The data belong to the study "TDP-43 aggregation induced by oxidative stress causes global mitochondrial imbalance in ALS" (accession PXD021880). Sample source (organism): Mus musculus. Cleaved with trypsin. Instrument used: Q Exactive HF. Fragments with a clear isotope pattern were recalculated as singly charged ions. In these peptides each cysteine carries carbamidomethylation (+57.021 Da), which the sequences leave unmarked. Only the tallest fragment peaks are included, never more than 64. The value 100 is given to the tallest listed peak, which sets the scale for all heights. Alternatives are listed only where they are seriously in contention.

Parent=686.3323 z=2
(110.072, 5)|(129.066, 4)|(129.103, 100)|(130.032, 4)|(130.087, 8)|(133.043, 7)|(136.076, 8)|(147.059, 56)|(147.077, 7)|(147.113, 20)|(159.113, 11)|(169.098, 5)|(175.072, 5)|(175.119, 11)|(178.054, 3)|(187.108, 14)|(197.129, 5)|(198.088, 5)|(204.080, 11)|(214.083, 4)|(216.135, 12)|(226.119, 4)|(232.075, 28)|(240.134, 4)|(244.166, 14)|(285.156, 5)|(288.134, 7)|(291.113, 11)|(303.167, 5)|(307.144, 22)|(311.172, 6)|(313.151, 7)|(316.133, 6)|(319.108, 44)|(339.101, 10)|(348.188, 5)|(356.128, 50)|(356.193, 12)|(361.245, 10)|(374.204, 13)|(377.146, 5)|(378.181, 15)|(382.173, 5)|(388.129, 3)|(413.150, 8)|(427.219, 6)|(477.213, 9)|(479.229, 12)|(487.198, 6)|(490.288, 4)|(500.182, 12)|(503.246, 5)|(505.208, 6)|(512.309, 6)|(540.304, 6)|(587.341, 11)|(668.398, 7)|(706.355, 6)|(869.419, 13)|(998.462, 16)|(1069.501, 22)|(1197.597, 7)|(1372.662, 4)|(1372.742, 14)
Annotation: y1 +K at 147.113, y2 +C at 307.144, y3 +A at 378.181, y4 +T at 479.229, y6 +NL at 706.355, y7 +Y at 869.419, y8 +E at 998.462, y9 +A at 1069.501, y10 +K at 1197.597, b2 +SS at 175.072, b3 +K at 303.167, b4 +A at 374.204, b5 +E at 503.246, y1-H2O at 129.103, y1-NH3 at 130.087, b3-H2O at 285.156, b4-H2O at 356.193, a2 at 147.077, immonium C(cam) at 133.043, immonium Y at 136.076
Candidates:
* SSKAEYNLTACK [99%]
Elemental formula: C57H94N16O21S; Calculated monoisotopic mass: 1370.6500 Da; Intensity explained: 40%; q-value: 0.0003; Source protein: Zinc finger protein 800 (Znf800, Q0VEE6); Protein positions: 349-360; Organism: Mus musculus; Measured neutral mass: 1370.650 Da